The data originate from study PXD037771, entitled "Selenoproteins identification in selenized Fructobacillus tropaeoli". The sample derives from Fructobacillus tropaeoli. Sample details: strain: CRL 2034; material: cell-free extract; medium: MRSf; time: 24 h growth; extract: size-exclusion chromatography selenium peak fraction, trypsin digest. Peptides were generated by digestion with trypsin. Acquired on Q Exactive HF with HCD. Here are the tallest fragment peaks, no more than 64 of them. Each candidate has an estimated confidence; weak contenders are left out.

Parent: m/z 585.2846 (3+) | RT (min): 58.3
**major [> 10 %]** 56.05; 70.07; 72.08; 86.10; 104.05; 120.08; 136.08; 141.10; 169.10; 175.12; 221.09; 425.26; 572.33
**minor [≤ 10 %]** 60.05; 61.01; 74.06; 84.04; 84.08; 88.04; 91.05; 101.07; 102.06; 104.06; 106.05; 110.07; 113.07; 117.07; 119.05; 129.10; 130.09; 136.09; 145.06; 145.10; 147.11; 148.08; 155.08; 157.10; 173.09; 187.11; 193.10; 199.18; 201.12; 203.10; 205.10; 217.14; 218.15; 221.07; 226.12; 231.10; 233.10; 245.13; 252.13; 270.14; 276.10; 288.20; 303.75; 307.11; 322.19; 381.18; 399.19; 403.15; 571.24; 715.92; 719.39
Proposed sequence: YGMPATEGDIFFHIR
Probability correct: 0.90
Other possibilities: n/a
Formula: C81H116N20O22S; Theoretical neutral mass: 1752.8294 Da; Error: +1.5 ppm; Explained intensity: 79%; Cleavages seen: 6 of 14; Observed mass: 1752.832 Da; Order taken from the database: Y1-G2, M3-I10
Labelled peaks: y1 175.12, y2 288.20, y3 425.26, y4 572.33, y5 719.39, b2 221.09, a2 193.10, internal PA-CO 141.10, internal AT-CO 145.10, internal AT-H2O 155.08, internal PA 169.10, internal AT 173.09, internal TE-CO 203.10, internal TE 231.10, internal PAT-H2O 252.13, internal PAT 270.14, internal PATE 399.19, internal TEGD 403.15, internal PATEGD 571.24, Imm-P 70.07, Imm-T 74.06, Imm-E-H2O 84.04, Imm-L/I 86.10, Imm-D 88.04, Imm-E 102.06, Imm-M 104.05, Imm-H 110.07, Imm-F 120.08, Imm-Y 136.08